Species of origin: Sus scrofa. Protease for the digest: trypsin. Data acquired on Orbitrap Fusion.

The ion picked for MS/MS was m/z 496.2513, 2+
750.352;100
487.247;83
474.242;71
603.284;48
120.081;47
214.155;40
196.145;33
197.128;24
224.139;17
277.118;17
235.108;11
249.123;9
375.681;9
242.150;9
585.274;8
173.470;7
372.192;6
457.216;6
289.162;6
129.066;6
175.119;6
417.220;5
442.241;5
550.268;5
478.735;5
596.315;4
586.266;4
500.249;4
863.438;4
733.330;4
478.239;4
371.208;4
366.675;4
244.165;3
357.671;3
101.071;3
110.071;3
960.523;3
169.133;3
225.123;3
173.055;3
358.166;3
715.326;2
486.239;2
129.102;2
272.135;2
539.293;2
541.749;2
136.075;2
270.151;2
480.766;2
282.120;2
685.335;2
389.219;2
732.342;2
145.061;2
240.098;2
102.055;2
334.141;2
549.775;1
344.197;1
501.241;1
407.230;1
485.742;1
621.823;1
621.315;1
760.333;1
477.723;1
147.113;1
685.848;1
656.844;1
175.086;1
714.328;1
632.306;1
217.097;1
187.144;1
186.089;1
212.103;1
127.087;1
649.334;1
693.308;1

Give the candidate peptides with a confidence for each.
#1 QIFEGQNR [0.99]

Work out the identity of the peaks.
{"y6": 750.352, "precursor-H2O++": 487.247, "y4": 474.242, "y5": 603.284, "Imm-F": 120.081, "a2": 214.155, "b2-H2O": 224.139, "int FE": 277.118, "int FE-CO": 249.123, "y6++": 375.681, "b2": 242.150, "y5-H2O": 585.274, "b3-NH3": 372.192, "y4-NH3": 457.216, "y2": 289.162, "y1": 175.119, "y3": 417.220, "b4-H2O": 500.249, "y7": 863.438, "y6-NH3": 733.330, "b3-H2O": 371.208, "y6-H2O++": 366.675, "a1": 101.071, "b2-NH3": 225.123, "y2-NH3": 272.135, "b6-H2O": 685.335, "b3": 389.219, "y6-H2O": 732.342, "Imm-E": 102.055, "int FEG": 334.141, "int GQ": 186.089}

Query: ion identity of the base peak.
It is y6 at m/z 750.352: the last 6 residues (FEGQNR), charge 1+.

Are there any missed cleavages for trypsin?
No missed cleavages.

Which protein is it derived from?
Lectin, mannose binding 1 (LMAN1, F1SMS8), residues 341 to 348.

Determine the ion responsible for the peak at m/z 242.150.
The annotation at m/z 242.150 is b2, which stands for the first 2 residues (QI), charge 1+.